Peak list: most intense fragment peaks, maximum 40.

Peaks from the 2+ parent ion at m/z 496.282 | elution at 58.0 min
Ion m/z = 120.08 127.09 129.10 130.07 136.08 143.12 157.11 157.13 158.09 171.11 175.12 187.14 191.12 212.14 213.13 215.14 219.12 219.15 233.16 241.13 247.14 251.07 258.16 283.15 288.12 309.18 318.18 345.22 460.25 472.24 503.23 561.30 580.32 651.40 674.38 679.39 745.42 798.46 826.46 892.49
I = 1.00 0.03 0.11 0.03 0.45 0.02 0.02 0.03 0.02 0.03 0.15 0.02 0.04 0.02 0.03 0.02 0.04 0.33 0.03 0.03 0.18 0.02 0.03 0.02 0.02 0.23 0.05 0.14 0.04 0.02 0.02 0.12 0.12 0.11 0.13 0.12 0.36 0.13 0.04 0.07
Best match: VFALTDAVR
Estimated confidence: confident
Modified residues: none; Matched intensity: 62%; Source protein: Serine hydrolase FSH domain-containing protein (PTSG_10254, F2UQR7); Protein's organism: Salpingoeca rosetta; Observed mass: 990.549 Da
Assigned peaks:
imm F 120.08
y7 745.42
a2 219.15
b2 247.14
y1 175.12
y3 345.22
y6 674.38
y5 561.30
y8 892.49
b3 318.18
y4 460.25
internal-AV 171.11
y1-NH3 158.09
internal-LT-CO 187.14
y1-H2O 157.11
internal-TDA 288.12
internal-LT 215.14
internal-AV-CO 143.12

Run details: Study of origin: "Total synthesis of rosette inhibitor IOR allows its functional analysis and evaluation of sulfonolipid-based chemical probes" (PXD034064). Proteins were proteolysed with trypsin.